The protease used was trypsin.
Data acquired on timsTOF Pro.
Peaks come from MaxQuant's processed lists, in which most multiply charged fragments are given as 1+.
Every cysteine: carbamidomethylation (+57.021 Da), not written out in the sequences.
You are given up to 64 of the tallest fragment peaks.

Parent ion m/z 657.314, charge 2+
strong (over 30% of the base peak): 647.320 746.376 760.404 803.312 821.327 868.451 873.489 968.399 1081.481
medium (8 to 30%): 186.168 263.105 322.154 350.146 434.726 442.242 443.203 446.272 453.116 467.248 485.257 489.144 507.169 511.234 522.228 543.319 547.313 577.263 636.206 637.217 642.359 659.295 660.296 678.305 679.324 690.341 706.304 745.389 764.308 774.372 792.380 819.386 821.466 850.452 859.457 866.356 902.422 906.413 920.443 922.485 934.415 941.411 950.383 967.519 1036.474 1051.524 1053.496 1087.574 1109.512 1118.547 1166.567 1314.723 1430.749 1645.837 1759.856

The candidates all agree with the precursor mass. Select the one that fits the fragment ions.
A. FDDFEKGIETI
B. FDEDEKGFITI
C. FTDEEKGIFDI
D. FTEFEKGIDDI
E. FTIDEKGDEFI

Candidate B.

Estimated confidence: secure, 99%
Annotated peaks: 263.105 -> b2 | 446.272 -> int. KGFI | 489.144 -> int. DEDE | 507.169 -> b4 | 636.206 -> b5 | 764.308 -> b6 | 803.312 -> b7-H2O | 821.327 -> b7 | 922.485 -> y8 | 950.383 -> b8-H2O | 968.399 -> b8 | 1051.524 -> y9 | 1081.481 -> b9 | 1166.567 -> y10